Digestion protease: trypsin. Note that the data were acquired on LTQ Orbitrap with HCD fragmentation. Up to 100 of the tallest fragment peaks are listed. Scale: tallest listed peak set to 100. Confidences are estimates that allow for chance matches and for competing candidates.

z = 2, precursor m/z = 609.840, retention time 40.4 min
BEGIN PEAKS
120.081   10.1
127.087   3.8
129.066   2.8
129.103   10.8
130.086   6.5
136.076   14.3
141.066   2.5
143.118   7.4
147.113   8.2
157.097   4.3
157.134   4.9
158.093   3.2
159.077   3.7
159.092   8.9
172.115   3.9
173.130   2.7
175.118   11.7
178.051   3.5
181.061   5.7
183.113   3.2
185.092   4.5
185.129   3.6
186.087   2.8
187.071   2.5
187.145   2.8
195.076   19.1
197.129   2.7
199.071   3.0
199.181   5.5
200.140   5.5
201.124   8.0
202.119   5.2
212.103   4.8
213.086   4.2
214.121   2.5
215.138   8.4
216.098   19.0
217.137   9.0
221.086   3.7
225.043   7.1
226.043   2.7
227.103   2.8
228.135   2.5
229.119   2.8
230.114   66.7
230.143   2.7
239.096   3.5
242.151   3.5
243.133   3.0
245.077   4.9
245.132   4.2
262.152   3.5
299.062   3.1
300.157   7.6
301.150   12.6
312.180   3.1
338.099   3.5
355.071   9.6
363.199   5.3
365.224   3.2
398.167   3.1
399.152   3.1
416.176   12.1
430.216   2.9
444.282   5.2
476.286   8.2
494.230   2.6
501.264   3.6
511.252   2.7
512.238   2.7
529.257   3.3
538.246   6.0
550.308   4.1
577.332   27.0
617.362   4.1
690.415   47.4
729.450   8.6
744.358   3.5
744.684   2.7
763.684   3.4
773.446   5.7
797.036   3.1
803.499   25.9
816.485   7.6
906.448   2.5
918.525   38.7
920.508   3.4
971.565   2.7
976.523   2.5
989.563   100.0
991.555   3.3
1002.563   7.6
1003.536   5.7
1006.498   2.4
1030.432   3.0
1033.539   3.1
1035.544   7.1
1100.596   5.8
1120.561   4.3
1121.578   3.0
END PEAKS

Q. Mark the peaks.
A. 158.093 [y1-NH3], 159.077 [AD-CO internal], 175.118 [y1], 187.071 [AD internal], 187.145 [LT-CO internal], 197.129 [LT-H2O internal], 201.124 [DI-CO internal], 202.119 [a2], 212.103 [b2-H2O], 213.086 [b2-NH3], 215.138 [LT internal], 229.119 [DI internal], 230.114 [b2], 262.152 [y2], 300.157 [ADI internal], 301.150 [b3], 363.199 [y3], 398.167 [b4-H2O], 399.152 [b4-NH3], 416.176 [b4], 476.286 [y4], 501.264 [a5], 511.252 [b5-H2O], 512.238 [b5-NH3], 529.257 [b5], 550.308 [y10-H2O 2+], 577.332 [y5], 690.415 [y6], 803.499 [y7], 918.525 [y8], 989.563 [y9], 1100.596 [y10-NH3]

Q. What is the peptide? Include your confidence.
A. TQADILTLTSR (confident)

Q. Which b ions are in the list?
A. b2, b3, b4 and b5.

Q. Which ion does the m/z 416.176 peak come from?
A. Peak at m/z 416.176, assigned b4: the first 4 residues (TQAD), charge 1+.

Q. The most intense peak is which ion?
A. m/z 989.563 represents y9, namely the last 9 residues (ADILTLTSR), charge 1+.